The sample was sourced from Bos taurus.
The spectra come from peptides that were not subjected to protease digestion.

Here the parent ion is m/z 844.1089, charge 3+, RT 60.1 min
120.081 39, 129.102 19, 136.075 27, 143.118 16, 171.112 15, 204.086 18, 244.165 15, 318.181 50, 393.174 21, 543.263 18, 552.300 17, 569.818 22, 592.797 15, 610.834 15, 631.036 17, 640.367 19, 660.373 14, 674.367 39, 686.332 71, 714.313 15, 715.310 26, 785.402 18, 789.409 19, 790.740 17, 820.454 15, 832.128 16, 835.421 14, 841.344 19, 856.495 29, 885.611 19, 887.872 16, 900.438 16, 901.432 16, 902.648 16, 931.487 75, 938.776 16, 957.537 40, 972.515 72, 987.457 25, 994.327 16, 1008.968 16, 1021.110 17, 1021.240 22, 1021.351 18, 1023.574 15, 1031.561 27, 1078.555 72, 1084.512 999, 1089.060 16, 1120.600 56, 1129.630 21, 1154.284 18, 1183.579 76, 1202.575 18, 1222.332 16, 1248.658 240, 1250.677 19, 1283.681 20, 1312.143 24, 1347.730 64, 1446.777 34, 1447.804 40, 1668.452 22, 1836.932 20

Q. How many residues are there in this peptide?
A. Residue count: 23.

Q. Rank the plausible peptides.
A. GIFPEKAITYQVVPSDVPSEEPK
Confidence in the match: 99%

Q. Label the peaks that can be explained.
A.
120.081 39 imm(F), 129.102 19 y1-H2O, 136.075 27 imm(Y), 143.118 16 a2, 171.112 15 b2, 204.086 18 none, 244.165 15 y2, 318.181 50 b3, 393.174 21 int TYQ, 543.263 18 none, 552.300 17 none, 569.818 22 none, 592.797 15 none, 610.834 15 none, 631.036 17 none, 640.367 19 int PEKAIT, 660.373 14 none, 674.367 39 b12 2+, 686.332 71 y6, 714.313 15 none, 715.310 26 none, 785.402 18 y7, 789.409 19 none, 790.740 17 none, 820.454 15 none, 832.128 16 none, 835.421 14 none, 841.344 19 none, 856.495 29 b8, 885.611 19 none, 887.872 16 none, 900.438 16 none, 901.432 16 none, 902.648 16 none, 931.487 75 none, 938.776 16 none, 957.537 40 b9, 972.515 72 none, 987.457 25 y9, 994.327 16 none, 1008.968 16 none, 1021.110 17 none, 1021.240 22 none, 1021.351 18 none, 1023.574 15 none, 1031.561 27 none, 1078.555 72 none, 1084.512 999 y10, 1089.060 16 none, 1120.600 56 b10, 1129.630 21 none, 1154.284 18 none, 1183.579 76 y11, 1202.575 18 none, 1222.332 16 none, 1248.658 240 b11, 1250.677 19 none, 1283.681 20 none, 1312.143 24 none, 1347.730 64 b12, 1446.777 34 none, 1447.804 40 none, 1668.452 22 none, 1836.932 20 none

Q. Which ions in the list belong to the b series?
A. b2, b3, b8, b9, b10, b11 and b12.